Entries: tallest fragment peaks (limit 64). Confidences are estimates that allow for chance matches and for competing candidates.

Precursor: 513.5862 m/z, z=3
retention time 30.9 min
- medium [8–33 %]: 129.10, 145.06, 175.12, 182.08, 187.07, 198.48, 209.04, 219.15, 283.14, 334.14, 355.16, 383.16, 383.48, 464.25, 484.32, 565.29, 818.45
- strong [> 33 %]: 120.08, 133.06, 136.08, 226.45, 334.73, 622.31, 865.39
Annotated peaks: 120.08 -> imm F; 622.31 -> y6; 865.39 -> y8; 464.25 -> y4; 334.14 -> b3; 175.12 -> y1; 565.29 -> y5; 187.07 -> b2
Proposed peptide: ADFVGAIDQGTTSTR [99%]
Mods: none | Molecular formula: C64H103N19O25 | Precursor error: -0.3 ppm | Explained intensity: 39% | Cleavages seen: 7 of 14 | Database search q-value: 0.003 | Precursor neutral mass: 1537.737 Da

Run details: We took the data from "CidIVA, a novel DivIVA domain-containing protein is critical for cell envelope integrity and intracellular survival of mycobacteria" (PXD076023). The sample: organism: Mycobacterium smegmatis; material: cell lysate immunoprecipitate; treatment: anti-FLAG pull-down; time: 12 h growth. The protein sample was treated with trypsin for digestion. The measurements used orbitrap as the mass spectrometer and HCD for fragmentation.